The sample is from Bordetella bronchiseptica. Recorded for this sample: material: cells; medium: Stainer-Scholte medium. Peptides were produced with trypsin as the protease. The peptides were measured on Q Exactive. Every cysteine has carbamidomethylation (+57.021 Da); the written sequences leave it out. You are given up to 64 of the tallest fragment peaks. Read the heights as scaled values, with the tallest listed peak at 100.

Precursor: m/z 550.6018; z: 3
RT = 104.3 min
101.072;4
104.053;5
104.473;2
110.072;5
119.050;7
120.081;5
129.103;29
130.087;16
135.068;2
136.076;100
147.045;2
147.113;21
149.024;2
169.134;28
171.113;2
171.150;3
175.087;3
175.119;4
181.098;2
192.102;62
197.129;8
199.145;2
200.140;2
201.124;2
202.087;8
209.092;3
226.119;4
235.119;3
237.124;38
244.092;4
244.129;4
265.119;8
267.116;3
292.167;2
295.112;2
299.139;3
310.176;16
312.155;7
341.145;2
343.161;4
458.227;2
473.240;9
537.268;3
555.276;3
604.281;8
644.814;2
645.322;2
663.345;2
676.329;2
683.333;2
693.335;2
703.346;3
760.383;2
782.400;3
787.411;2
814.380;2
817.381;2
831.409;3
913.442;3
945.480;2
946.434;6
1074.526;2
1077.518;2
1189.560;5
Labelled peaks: 101.072 is imm(Q); 104.053 is imm(M); 129.103 is y1-H2O; 130.087 is y1-NH3; 136.076 is imm(Y); 147.113 is y1; 169.134 is int PV-CO; 197.129 is int PV; 237.124 is y3²⁺; 244.092 is int DQ; 244.129 is int DK; 265.119 is b2; 267.116 is int MY-CO; 292.167 is y2-H2O; 295.112 is int MY; 310.176 is y2; 312.155 is int PVD; 343.161 is int DQV; 458.227 is int VDKD; 473.240 is y3; 555.276 is int PVDKD; 604.281 is y4; 644.814 is y10²⁺; 683.333 is int PVDKDQ; 703.346 is y5; 814.380 is y6-NH3; 831.409 is y6; 946.434 is y7; 1074.526 is y8; 1189.560 is y9
Top hit: YTPVDKDQVMYYK
How sure: 0.99
Mods: none | Monoisotopic mass: 1648.7807 Da | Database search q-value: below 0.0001 | Source protein: Pyruvate dehydrogenase E1 component (aceE, A0ABR4RFW5) | Residues: 558-570